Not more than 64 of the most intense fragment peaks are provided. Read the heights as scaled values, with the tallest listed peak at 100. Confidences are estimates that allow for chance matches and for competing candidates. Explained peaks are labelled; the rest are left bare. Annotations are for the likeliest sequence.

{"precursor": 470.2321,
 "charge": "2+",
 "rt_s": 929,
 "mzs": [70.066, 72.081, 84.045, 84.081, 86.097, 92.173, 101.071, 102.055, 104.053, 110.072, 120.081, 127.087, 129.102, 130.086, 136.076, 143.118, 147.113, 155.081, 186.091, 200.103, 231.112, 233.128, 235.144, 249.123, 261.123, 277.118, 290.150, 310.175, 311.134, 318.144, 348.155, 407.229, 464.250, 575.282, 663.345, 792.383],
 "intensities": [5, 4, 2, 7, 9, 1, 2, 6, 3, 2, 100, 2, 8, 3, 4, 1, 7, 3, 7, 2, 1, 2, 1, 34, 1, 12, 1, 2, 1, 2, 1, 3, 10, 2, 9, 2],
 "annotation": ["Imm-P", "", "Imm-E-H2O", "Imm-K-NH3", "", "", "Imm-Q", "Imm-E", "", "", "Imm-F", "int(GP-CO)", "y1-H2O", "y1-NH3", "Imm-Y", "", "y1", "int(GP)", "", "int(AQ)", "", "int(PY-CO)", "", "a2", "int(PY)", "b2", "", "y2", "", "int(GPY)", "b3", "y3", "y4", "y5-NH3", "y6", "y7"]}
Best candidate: FEAQGPYK (very strong, 99%)
PTMs: none; Formula: C44H62N10O13; Calculated monoisotopic mass: 938.4498 Da; Intensity explained: 88%; Bonds covered: 7 of 7; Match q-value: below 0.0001; Protein's organism: Aliivibrio salmonicida; Order not shown by the fragments: none

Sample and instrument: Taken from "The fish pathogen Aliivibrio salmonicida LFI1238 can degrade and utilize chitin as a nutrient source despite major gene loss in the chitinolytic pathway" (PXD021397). The sample was prepared from Aliivibrio salmonicida LFI1238. Experimental condition: strain: LFI1238; medium: minimal medium with 1% beta-chitin as sole carbon source; time: mid-exponential phase. The protease here was trypsin. Measured on Q Exactive (HCD).